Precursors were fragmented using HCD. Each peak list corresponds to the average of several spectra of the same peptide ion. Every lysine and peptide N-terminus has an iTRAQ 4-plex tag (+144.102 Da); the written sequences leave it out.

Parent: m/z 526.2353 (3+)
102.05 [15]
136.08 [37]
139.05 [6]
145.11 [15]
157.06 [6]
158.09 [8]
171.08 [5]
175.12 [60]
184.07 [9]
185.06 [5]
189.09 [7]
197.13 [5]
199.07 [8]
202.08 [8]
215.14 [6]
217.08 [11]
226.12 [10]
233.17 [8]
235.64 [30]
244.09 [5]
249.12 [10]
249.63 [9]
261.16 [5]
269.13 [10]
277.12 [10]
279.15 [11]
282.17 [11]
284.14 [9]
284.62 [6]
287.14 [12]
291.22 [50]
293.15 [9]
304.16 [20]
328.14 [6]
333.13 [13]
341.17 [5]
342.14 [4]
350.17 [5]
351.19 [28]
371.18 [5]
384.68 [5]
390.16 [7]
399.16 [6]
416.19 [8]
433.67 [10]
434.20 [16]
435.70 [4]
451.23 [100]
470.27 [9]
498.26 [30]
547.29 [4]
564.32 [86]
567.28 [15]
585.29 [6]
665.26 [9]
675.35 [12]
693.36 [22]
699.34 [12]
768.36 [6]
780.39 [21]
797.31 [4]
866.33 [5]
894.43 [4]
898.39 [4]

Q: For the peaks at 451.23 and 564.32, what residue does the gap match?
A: The interval measures 113.09 and matches leucine or isoleucine (L/I), residue mass 113.08.

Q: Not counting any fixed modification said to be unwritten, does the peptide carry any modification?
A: Yes, the peptide is modified: phosphorylation on S2.

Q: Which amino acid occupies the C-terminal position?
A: It is arginine (R).

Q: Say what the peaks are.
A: y1 175.12, y2 304.16, y3 451.23, y3++ 226.12, y4 564.32, y5 693.36, y6 780.39, y7 894.43, b1 282.17, b4++ 342.14, b5 797.31, b5++ 399.16, y1-NH3 158.09, y2-NH3 287.14, y3-NH3 434.20, y4-NH3 547.29, y5-H2O 675.35, b2-H3PO4 351.19, b3-H3PO4 498.26, b3-H3PO4++ 249.63, b4-H3PO4 585.29, b4-H2O 665.26, b4-H3PO4++ 293.15, b4-H2O++ 333.13, b5-H3PO4 699.34, b5-H3PO4++ 350.17, b5-H2O++ 390.16, b6-H2O 866.33, b6-H2O++ 433.67, int(SN-H2O) 184.07, int(SE-CO) 189.09, int(SE-H2O) 199.07, int(SN) 202.08, int(SE) 217.08, int(IF-CO) 233.17, int(FE-CO) 249.12, int(IF) 261.16, int(FE) 277.12, imm E 102.05, tag ion 145.11

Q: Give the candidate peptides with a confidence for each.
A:
1. HS[Phospho]FSNSEIFER [98%]